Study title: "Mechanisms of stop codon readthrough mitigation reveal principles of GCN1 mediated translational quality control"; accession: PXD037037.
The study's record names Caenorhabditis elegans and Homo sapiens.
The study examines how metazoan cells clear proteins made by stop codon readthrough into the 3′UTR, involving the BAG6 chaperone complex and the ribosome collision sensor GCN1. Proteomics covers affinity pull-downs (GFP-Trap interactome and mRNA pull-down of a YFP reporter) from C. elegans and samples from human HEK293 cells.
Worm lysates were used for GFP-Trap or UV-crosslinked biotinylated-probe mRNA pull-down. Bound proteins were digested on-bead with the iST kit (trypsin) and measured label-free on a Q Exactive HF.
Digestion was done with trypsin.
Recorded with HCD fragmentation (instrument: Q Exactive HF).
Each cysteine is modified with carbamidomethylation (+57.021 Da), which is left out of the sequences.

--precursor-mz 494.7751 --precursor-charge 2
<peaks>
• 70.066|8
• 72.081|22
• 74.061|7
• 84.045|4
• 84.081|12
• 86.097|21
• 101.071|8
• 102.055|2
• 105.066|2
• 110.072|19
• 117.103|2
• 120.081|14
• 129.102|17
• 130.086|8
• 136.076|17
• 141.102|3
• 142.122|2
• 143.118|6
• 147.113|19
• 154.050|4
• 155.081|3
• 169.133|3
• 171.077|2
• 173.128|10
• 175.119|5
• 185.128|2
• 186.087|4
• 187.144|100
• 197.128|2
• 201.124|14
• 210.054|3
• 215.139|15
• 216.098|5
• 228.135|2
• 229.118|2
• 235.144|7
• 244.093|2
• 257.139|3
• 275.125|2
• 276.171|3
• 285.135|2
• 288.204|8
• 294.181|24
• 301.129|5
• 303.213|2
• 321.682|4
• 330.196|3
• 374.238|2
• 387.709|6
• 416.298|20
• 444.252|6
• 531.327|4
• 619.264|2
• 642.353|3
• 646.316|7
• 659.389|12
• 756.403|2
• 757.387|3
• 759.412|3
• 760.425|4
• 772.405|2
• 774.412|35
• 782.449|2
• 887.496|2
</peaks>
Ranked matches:
1) TLDQDLRK (confidence 99%)
Monoisotopic mass: 987.5349 Da; Error: +0.7 ppm; Share of listed intensity explained: 62%; Order not fixed by the main ion series: none
Peak labels:
- 187.14: a2
- 774.41: y6
- 86.10: imm L/I
- 416.30: y3
- 147.11: y1
- 129.10: y1-18
- 215.14: b2
- 201.12: internal-LD-28
- 659.39: y5
- 84.08: imm K-17
- 101.07: imm Q
- 130.09: y1-17
- 74.06: a1
- 387.71: y6^2+
- 444.25: y7^2+
- 216.10: internal-DQ-28
- 531.33: y4
- 321.68: y5-17^2+
- 84.05: imm Q-17
- 757.39: y6-17
- 330.20: y5^2+
- 642.35: y5-17
- 244.09: internal-DQ
- 887.50: y7
- 756.40: y6-18
- 197.13: b2-18
- 303.21: y2
- 229.12: internal-LD